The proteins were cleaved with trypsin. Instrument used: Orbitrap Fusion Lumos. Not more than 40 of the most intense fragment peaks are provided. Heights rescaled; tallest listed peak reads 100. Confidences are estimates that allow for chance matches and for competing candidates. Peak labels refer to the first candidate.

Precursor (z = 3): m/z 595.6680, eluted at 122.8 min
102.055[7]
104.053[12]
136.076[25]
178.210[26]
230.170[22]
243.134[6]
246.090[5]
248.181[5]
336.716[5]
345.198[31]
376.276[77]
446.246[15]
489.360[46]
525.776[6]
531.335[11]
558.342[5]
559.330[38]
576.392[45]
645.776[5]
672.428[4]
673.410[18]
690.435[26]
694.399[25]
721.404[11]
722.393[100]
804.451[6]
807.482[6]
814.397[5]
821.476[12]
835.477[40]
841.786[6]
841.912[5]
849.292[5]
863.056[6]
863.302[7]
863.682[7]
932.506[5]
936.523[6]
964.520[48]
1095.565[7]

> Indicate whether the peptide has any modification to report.
Yes. On the peptide: a TMT 6/10/11-plex tag on the N-terminus, deamidation on N1 and a TMT 6/10/11-plex tag on K11.

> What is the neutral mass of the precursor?
Multiplying (m/z − 1.00728) by 3 gives a neutral mass of 1783.982 Da.

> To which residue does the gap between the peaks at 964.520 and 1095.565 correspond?
Observed 131.045, residue mass 131.040, matched to methionine (M).

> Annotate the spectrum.
y1 = 376.276, y2 = 489.360, y3 = 576.392, y4 = 690.435, y5 = 821.476, b1 = 345.198, b2 = 446.246, b3 = 559.330, b4 = 722.393, b5 = 835.477, b6 = 964.520, b7 = 1095.565, y4-H2O = 672.428, y4-NH3 = 673.410, y4-H2O²⁺ = 336.716, y5-NH3 = 804.451, y6-H2O = 932.506, a3 = 531.335, a4 = 694.399, a5 = 807.482, a6 = 936.523, int(LE) = 243.134, int(MN) = 246.090, imm. E = 102.055, imm. M = 104.053, imm. Y = 136.076, intact tag = 230.170

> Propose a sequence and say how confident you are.
- (tmt)-N(deam)TLYLEMNSLK(tmt) | secure, 99%

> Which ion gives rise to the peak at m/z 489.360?
You are looking at y2 at m/z 489.360, which corresponds to the last 2 residues (LK), charge 1+.

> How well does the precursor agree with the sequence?
+1.5 ppm, based on a calculated m/z of 595.6671.